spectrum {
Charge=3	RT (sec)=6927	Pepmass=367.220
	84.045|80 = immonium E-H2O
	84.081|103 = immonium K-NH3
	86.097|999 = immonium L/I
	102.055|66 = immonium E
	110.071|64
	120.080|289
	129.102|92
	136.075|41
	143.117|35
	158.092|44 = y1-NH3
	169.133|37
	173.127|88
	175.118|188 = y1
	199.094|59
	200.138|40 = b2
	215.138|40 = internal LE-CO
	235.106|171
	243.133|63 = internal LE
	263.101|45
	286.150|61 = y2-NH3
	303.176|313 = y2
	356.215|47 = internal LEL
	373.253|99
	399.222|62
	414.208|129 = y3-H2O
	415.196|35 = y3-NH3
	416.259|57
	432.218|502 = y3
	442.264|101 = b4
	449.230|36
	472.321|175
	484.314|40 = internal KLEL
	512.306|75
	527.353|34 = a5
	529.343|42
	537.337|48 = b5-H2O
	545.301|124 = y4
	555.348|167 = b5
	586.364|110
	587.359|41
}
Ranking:
1) AKLELLEQR (0.99)
Backbone bonds with an ion: 6 of 8; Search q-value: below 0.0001; Residues whose order the peaks leave open: A1-K2, L3-E4

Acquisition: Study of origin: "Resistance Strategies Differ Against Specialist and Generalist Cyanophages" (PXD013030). Sample conditions: organism: Synechococcus; treatment: cyanophage infection. The protease here was trypsin. MS/MS on Q Exactive, fragmentation by HCD.